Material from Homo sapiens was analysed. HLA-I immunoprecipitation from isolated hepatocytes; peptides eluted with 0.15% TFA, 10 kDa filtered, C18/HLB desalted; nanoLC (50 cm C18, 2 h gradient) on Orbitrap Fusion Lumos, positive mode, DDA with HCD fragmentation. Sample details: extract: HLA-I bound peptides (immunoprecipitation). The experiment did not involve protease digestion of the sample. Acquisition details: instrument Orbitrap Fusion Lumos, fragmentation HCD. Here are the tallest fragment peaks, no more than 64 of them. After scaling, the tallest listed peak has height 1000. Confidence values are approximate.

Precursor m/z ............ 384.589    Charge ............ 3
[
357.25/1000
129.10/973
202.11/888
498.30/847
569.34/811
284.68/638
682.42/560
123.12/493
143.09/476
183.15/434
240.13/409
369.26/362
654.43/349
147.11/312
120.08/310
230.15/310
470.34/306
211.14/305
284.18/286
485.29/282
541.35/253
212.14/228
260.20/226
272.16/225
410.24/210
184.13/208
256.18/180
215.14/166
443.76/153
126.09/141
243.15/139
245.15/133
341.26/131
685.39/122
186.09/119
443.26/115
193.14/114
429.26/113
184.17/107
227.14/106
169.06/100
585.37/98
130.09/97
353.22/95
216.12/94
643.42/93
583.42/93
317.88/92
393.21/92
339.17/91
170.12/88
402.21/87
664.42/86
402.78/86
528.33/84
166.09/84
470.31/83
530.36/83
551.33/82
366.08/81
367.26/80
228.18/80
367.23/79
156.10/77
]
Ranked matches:
1. RVLEALLPLK | secure
Matched intensity: 46%
Backbone bonds with an ion: 8 of 9
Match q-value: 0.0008
Protein: Fatty acid synthase (FASN, P49327)
Residues: 2382-2391
Precursor neutral mass: 1150.745 Da
Residues whose order the peaks leave open: R1-V2
Fragment ions:
[
357.25/1000 "y3"
129.10/973 "y1-H2O"
202.11/888 "n/a"
498.30/847 "b4"
569.34/811 "b5"
284.68/638 "n/a"
682.42/560 "b6"
123.12/493 "n/a"
143.09/476 "n/a"
183.15/434 "n/a"
240.13/409 "n/a"
369.26/362 "b3"
654.43/349 "a6"
147.11/312 "y1"
120.08/310 "b2-NH3²⁺"
230.15/310 "n/a"
470.34/306 "y4"
211.14/305 "n/a"
284.18/286 "n/a"
485.29/282 "n/a"
541.35/253 "a5"
212.14/228 "n/a"
260.20/226 "y2"
272.16/225 "n/a"
410.24/210 "n/a"
184.13/208 "n/a"
256.18/180 "b2"
215.14/166 "n/a"
443.76/153 "n/a"
126.09/141 "n/a"
243.15/139 "n/a"
245.15/133 "n/a"
341.26/131 "a3"
685.39/122 "n/a"
186.09/119 "n/a"
443.26/115 "n/a"
193.14/114 "n/a"
429.26/113 "n/a"
184.17/107 "n/a"
227.14/106 "n/a"
169.06/100 "n/a"
585.37/98 "n/a"
130.09/97 "y1-NH3"
353.22/95 "n/a"
216.12/94 "n/a"
643.42/93 "n/a"
583.42/93 "y5"
317.88/92 "n/a"
393.21/92 "n/a"
339.17/91 "n/a"
170.12/88 "n/a"
402.21/87 "n/a"
664.42/86 "b6-H2O"
402.78/86 "n/a"
528.33/84 "n/a"
166.09/84 "n/a"
470.31/83 "a4"
530.36/83 "n/a"
551.33/82 "b5-H2O"
366.08/81 "n/a"
367.26/80 "n/a"
228.18/80 "a2"
367.23/79 "n/a"
156.10/77 "n/a"
]